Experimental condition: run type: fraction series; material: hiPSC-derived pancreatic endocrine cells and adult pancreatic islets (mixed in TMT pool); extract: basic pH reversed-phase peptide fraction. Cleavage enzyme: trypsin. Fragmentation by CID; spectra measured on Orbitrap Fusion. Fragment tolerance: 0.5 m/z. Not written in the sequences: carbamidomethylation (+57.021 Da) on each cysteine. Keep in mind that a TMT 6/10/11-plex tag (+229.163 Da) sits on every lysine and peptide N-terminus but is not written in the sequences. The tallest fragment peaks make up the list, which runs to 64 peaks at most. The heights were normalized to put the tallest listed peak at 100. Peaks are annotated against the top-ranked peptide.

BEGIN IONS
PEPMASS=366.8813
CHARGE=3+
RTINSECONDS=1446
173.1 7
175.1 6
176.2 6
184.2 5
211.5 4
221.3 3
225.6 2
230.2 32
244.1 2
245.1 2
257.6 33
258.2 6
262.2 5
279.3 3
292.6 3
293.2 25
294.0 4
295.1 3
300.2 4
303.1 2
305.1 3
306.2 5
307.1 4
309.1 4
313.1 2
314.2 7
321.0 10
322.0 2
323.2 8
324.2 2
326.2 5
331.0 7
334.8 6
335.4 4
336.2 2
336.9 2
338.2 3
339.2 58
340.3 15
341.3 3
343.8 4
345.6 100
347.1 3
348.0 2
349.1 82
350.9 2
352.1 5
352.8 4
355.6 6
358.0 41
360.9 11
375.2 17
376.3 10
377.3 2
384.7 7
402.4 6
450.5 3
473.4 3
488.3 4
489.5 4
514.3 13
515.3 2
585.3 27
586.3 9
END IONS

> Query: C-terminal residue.
R = arginine.

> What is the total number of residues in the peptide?
The peptide has 7 residues.

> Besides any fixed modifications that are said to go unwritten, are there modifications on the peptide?
Yes, the peptide is modified: oxidation on M2.

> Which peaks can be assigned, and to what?
339.2 is a1 | 257.6 is b2++ | 585.3 is y5 | 293.2 is y5++ | 375.2 is y3 | 514.3 is b2 | 360.9 is precursor-H2O+++ | 586.3 is y5 isotope | 175.1 is y1 | 262.2 is y2 | 488.3 is y4 | 515.3 is b2 isotope

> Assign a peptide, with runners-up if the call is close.
HM(+15.99)PLLSR (confidence 0.99)

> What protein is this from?
Lysine-specific demethylase 2A (KDM2A, Q9Y2K7), residues 1062 to 1068.

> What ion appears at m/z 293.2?
m/z 293.2 is due to y5++, that is, the last 5 residues (PLLSR), charge 2+.

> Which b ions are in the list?
b2.

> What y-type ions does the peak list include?
y1, y2, y3, y4 and y5.